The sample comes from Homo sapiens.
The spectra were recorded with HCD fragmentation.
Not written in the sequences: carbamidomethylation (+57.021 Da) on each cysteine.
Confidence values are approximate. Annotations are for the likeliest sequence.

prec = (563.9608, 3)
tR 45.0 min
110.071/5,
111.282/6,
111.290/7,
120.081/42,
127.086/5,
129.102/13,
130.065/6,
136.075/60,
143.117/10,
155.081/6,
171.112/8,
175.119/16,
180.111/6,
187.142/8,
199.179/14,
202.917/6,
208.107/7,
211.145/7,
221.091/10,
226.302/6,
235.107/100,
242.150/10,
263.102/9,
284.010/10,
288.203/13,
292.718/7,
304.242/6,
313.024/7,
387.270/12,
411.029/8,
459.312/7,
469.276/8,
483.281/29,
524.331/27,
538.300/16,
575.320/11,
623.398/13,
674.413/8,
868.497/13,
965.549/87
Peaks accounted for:
m/z 175.119: y1 +R
m/z 288.203: y2 +L
m/z 387.270: y3 +V
m/z 524.331: y4 +H
m/z 623.398: y5 +V
m/z 868.497: y8 +GST
m/z 965.549: y9 +P
m/z 483.281: y9++
m/z 263.102: b2 +DF
m/z 538.300: y10-H2O++
m/z 235.107: a2
m/z 127.086: internal-PG-CO
m/z 143.117: internal-GI-CO
m/z 155.081: internal-PG
m/z 171.112: internal-GI
m/z 221.091: internal-YG
m/z 242.150: internal-IQ
m/z 110.071: H immonium
m/z 120.081: F immonium
m/z 136.075: Y immonium
Proposed peptide: DFYGIQPGSTVHVLR at M+1
ID confidence: 90%
Not ruled out: -
Calculated mass: 1687.8682 Da
Protein match: Ubiquitin-like protein 7 (UBL7, Q96S82)
Protein positions: 77-91
Precursor neutral mass: 1688.861 Da (M+1 peak)